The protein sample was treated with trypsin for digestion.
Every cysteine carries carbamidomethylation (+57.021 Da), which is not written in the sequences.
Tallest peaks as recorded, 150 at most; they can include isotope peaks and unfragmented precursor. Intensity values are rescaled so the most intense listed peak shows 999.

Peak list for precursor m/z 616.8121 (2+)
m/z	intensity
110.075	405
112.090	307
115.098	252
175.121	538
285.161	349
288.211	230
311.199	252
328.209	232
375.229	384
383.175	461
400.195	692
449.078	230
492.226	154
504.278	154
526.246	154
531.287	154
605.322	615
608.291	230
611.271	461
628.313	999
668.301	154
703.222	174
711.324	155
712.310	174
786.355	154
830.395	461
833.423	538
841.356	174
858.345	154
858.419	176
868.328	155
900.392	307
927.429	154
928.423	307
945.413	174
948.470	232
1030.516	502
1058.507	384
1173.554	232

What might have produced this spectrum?
RQDLDTESLR (99%)

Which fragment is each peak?
y1 = 175.121, b2 = 285.161, y3 = 375.229, b3-NH3 = 383.175, b3 = 400.195, y4 = 504.278, y5 = 605.322, prec-NH3^2 = 608.291, b5-NH3 = 611.271, b5 = 628.313, y7 = 833.423, b7-NH3 = 841.356, b8-H2O = 927.429, b8 = 945.413, y8 = 948.470, a9 = 1030.516, b9 = 1058.507

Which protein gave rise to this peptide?
Porphobilinogen deaminase (hemC, P56140, Helicobacter pylori), residues 137 to 146.

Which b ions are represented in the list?
b2, b3, b5, b8 and b9.